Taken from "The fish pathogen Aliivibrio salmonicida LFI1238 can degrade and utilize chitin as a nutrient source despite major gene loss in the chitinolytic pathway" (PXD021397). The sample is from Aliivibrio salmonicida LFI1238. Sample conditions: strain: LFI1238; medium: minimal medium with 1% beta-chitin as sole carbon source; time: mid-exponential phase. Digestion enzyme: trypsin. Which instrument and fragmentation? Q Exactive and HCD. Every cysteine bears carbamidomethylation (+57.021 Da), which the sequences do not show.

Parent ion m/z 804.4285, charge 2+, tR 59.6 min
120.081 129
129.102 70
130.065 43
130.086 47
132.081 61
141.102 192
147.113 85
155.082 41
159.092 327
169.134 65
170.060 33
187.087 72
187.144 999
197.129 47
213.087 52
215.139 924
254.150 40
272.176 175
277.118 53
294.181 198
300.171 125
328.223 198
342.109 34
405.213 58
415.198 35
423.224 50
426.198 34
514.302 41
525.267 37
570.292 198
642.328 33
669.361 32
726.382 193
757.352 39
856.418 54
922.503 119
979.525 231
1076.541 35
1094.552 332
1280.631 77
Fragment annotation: 147.113 (y1), 294.181 (y2), 423.224 (y3), 570.292 (y4), 669.361 (y5), 726.382 (y6), 922.503 (y8), 979.525 (y9), 1094.552 (y10), 1280.631 (y11), 215.139 (b2), 328.223 (b3), 514.302 (b4), 129.102 (y1-18), 130.086 (y1-17), 405.213 (y3-18), 1076.541 (y10-18), 197.129 (b2-18), 187.144 (a2), 155.082 (int GP), 254.150 (int GPV), 272.176 (int LW-28), 277.118 (int FE), 300.171 (int LW), 415.198 (int LWN[Deamidated]), 120.081 (imm F), 159.092 (imm W)
Sequences that fit:
1. TILWN[Deamidated]GPVGVFEFK, very strong, 99%
Modified residues: deamidation on N5
Explained intensity: 87%
Bonds covered: 11 of 13
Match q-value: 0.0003
Protein match: Phosphoglycerate kinase (pgk, B6EMW2)
Protein's organism: Aliivibrio salmonicida
Observed mass: 1606.842 Da
Residues whose order the peaks leave open: T1-I2, P7-V8